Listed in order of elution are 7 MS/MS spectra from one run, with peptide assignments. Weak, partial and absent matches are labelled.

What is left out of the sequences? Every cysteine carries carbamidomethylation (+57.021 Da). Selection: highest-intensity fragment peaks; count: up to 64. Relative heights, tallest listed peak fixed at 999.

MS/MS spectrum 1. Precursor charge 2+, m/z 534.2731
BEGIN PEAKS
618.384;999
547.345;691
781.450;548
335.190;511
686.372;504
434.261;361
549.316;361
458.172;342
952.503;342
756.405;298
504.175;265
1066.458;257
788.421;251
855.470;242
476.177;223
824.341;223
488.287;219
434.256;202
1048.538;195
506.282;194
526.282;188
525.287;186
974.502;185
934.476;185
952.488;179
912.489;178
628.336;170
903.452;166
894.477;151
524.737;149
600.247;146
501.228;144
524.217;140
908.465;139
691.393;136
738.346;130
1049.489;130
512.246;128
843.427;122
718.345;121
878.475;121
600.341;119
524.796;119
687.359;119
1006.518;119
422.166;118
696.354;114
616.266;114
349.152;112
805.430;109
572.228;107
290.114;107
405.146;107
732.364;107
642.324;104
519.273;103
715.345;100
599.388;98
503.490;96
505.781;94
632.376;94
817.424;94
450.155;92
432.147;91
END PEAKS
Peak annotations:
335.19: y3 +STK
434.26: y4 +V
547.35: y5 +L
618.38: y6 +A
781.45: y7 +Y
952.50: y9 +GN
450.16: b4
878.48: y8-NH3
432.15: b4-H2O
504.18: b5-NH3
616.27: b6-H2O
715.35: b7-H2O
422.17: a4
349.15: internal NYA
Proposed sequence: N(deam)GNYALVSTK (95%)
Modifications: deamidation on N1 | Elemental formula: C46H74N12O17 | Mass error: +2.0 ppm | Cleavages seen: 6 of 9 | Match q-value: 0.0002 | Observed mass: 1066.532 Da

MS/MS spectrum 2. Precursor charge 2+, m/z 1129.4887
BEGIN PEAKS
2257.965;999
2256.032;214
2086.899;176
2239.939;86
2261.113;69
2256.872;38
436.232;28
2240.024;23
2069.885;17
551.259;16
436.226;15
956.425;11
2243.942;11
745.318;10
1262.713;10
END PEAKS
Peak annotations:
436.23: y4
551.26: y5 +N(deam)
956.43: y9
2086.90: y20
2069.89: y20-NH3
2257.97: precursor
Proposed sequence: GNPSGGFQNNTNNSGFNN(deam)GGFR (60%)
Observed mass: 2256.963 Da

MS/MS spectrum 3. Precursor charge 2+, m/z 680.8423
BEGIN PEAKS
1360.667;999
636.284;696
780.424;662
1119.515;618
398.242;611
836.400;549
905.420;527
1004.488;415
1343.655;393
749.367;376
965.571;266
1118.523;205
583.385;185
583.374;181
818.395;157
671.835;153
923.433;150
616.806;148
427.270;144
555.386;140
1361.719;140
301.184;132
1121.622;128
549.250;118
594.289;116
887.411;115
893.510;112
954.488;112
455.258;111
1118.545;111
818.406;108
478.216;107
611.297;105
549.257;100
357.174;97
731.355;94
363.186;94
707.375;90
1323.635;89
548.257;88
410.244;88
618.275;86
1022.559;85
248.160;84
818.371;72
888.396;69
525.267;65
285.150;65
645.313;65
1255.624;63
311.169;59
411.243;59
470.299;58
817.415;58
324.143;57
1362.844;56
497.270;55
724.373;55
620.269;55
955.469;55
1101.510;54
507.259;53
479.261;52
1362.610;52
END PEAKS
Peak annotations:
248.16: y2 +TK
363.19: y3 +D
478.22: y4 +D
549.25: y5 +A
636.28: y6 +S
749.37: y7 +I
836.40: y8 +S
923.43: y9 +S
1119.52: y11 +N(-nh3)V
616.81: y12++ +L
645.31: y13++ +G
525.27: b6
618.28: y6-H2O
731.36: y7-H2O
818.40: y8-H2O
905.42: y9-H2O
1004.49: y10-H2O
1101.51: y11-H2O
507.26: b6-H2O
594.29: b7-H2O
707.38: b8-H2O
497.27: a6
671.84: precursor-H2O++
1360.67: precursor
Proposed sequence: AGLN(-nh3)VSSISADDTK (75%)
Observed mass: 1359.670 Da

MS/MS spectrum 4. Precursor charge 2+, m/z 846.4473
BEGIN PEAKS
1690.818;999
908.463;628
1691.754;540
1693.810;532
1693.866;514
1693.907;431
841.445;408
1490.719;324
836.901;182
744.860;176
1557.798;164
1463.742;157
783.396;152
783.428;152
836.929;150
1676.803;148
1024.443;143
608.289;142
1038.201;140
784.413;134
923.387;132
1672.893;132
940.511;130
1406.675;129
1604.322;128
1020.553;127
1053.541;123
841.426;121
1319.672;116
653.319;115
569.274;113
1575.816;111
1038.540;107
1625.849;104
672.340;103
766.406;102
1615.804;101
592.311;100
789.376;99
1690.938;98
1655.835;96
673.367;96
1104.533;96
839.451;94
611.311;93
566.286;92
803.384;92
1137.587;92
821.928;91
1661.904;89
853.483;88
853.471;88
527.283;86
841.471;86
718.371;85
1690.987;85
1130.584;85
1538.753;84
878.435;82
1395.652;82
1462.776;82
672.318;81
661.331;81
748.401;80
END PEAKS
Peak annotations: none
Proposed sequence: no reliable match
Observed mass: 1690.880 Da

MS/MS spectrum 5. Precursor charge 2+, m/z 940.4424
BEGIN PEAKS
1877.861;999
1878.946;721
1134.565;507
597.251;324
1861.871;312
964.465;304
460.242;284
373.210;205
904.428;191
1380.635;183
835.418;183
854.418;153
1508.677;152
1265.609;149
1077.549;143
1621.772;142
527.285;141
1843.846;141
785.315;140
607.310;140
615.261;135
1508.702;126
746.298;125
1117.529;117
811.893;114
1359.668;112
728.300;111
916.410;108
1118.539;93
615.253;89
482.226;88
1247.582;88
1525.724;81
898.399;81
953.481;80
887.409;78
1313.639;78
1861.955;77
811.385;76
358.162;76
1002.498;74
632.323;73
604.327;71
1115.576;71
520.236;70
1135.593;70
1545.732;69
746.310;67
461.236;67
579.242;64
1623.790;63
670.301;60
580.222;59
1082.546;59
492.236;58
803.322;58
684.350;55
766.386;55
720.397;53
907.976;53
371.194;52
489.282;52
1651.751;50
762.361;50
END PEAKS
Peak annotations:
373.21: y3 +PEK
460.24: y4 +S
607.31: y5 +F
720.40: y6 +L
835.42: y7 +D
964.47: y8 +E
1077.55: y9 +L
1134.57: y10 +G
1265.61: y11 +M
1380.64: y12 +D
1508.70: y13 +Q
1621.77: y14 +L
811.39: y14++
615.26: b5
746.30: b6 +M
803.32: b7 +G
916.41: b8 +L
1117.53: y10-NH3
1247.58: y11-H2O
482.23: b4-H2O
597.25: b5-H2O
728.30: b6-H2O
785.32: b7-H2O
898.40: b8-H2O
358.16: internal LED
371.19: internal Q(deam)LQ
811.89: y14++ 13C
1118.54: y10-NH3 13C
Proposed sequence: EQ(deam)LQDMGLEDLFSPEK (85%); or EQLQ(deam)DMGLEDLFSPEK (10%)
These differ only in where the modification sits.
Modifications: deamidation on Q2 | Elemental formula: C81H126N18O31S | Mass error: +7.7 ppm | Cleavages seen: 12 of 15 | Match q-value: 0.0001 | Observed mass: 1878.870 Da

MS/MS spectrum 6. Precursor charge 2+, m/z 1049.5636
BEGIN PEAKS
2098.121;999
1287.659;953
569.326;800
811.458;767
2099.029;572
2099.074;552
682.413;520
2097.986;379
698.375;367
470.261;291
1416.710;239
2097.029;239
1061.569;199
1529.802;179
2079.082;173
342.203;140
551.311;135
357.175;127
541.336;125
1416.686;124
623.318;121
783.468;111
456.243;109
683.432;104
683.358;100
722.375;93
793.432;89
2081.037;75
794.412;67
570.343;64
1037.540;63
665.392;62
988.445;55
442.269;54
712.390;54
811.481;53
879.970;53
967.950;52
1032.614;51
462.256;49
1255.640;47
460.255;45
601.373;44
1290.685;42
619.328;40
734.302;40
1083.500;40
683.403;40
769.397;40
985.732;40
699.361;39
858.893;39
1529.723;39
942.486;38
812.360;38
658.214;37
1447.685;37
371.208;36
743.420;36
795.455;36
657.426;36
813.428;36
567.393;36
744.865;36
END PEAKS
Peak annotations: none
Proposed sequence: no reliable match
Observed mass: 2097.113 Da

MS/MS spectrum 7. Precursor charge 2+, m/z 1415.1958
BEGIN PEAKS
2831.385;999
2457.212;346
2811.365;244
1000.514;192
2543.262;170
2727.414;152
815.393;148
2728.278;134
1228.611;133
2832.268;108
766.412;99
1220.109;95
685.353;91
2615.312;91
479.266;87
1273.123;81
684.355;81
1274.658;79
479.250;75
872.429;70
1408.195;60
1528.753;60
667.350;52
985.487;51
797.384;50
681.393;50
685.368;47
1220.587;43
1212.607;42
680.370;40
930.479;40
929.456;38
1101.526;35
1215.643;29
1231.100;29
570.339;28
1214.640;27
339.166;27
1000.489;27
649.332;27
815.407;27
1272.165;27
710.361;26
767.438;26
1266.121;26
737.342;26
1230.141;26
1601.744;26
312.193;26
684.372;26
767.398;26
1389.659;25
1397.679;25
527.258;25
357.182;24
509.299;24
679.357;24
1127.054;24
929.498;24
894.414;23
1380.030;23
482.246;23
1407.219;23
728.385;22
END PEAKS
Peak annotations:
479.27: y4
766.41: y7 +SSI
929.46: y8 +Y
1000.51: y9 +A
1228.61: y23++
2543.26: y24 +S
684.36: b7
815.39: b8 +M
872.43: b9 +G
985.49: b10 +L
1528.75: b15
1220.11: y23-NH3++
797.38: b8-H2O
312.19: internal PTI
685.35: b7 13C
Proposed sequence: DVASPTIMGLDSNNLSNVAYSSIFANK via the M+1 peak (70%); or DVASPTIMGLDSNN(deam)LSNVAYSSIFANK (10%); or DVASPTIMGLDSNNLSN(deam)VAYSSIFANK (10%)
Observed mass: 2828.377 Da (M+1 peak)

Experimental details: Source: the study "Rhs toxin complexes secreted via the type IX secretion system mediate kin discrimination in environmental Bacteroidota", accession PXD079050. Source species: Chryseobacterium nematophagum. Protease: trypsin. Instrument of acquisition: timsTOF HT.